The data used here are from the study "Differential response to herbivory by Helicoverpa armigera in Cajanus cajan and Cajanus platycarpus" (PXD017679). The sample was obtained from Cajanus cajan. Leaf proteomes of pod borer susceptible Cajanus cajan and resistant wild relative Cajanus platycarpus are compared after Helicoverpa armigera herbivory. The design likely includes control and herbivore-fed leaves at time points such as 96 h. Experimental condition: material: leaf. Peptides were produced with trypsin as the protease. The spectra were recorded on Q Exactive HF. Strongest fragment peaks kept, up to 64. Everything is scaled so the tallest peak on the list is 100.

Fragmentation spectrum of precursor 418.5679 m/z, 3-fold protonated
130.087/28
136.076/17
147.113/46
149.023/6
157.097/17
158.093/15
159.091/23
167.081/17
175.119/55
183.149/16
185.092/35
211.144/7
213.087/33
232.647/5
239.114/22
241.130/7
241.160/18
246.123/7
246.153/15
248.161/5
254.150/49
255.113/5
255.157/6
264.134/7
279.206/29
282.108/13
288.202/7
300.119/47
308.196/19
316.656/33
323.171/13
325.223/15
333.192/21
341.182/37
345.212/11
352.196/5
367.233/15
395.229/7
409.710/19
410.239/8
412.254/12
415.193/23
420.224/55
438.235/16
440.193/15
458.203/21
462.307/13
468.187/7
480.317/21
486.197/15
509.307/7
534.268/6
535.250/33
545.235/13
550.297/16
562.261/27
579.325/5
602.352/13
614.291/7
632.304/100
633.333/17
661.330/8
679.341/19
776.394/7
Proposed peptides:
- VKPSPLPDSWK: 0.99
Modified residues: none
Calculated mass: 1252.6816 Da
Intensity explained: 42%
Bonds covered: 8 of 10
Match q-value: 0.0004
Fragment ions: 632.304 [y5], 420.224 [y3], 300.119 [int. PDS], 147.113 [y1], 535.250 [y4], 316.656 [y5^2], 130.087 [y1-17], 159.091 [Imm-W], 333.192 [y2], 308.196 [b3-17], 246.153 [b5-18^2], 486.197 [int. PDSW], 325.223 [b3], 282.108 [int. PDS-18], 412.254 [b4], 410.239 [int. KPSP], 395.229 [b4-17], 211.144 [b2-17], 614.291 [y5-18], 509.307 [b5], 255.157 [b5^2]